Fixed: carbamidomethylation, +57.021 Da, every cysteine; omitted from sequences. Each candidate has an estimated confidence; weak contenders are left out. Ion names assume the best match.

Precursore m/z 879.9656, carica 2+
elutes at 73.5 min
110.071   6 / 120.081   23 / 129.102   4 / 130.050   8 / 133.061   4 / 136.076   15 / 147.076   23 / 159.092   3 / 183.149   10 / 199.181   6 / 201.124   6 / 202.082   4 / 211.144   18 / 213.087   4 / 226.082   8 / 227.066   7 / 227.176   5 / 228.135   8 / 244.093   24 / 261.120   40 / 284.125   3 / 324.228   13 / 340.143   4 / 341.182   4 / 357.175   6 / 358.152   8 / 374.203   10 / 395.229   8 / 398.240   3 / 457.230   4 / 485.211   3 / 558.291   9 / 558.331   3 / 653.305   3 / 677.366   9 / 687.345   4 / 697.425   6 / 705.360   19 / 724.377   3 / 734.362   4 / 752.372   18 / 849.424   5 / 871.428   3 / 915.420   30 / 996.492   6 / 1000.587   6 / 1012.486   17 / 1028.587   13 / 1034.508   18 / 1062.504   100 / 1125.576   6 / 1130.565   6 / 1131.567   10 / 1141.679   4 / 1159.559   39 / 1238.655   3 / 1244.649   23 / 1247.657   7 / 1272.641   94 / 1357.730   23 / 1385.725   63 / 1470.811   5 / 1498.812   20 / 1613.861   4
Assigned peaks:
y1: 147.08
y2: 261.12
y3: 374.20
y6: 697.43
b3: 358.15
b6: 653.31
b7: 752.37
b9: 1062.50
b10: 1159.56
b11: 1272.64
b12: 1385.73
b13: 1498.81
y1-NH3: 130.05
y2-NH3: 244.09
y3-NH3: 357.18
b3-H2O: 340.14
b7-H2O: 734.36
a7: 724.38
a9: 1034.51
a10: 1131.57
a11: 1244.65
a12: 1357.73
a13: 1470.81
internal PL-CO: 183.15
internal LI-CO: 199.18
internal TV: 201.12
internal PL: 211.14
internal LI: 227.18
internal IN: 228.14
internal PLI: 324.23
internal PPTV: 395.23
internal PPTVY: 558.29
internal PPTVYF: 705.36
imm(H): 110.07
imm(F): 120.08
imm(Y): 136.08
Best hit: GYHPPTVYFPLIINQ
Conf.: 0.99
Runners-up: none
Modified residues: none | Chemical formula: C86H123N19O21 | Calculated monoisotopic mass: 1757.9141 Da | Mass error: +1.5 ppm | Explained intensity: 80% | Cleavages seen: 9 of 14 | Observed mass: 1757.917 Da | Specificity: one end was not made by the enzyme | Residues the ladder does not order: G1-H3, P4-T6, Y8-F9

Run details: The protein sample was treated with trypsin for digestion. The measurements were made on Orbitrap Exploris 480.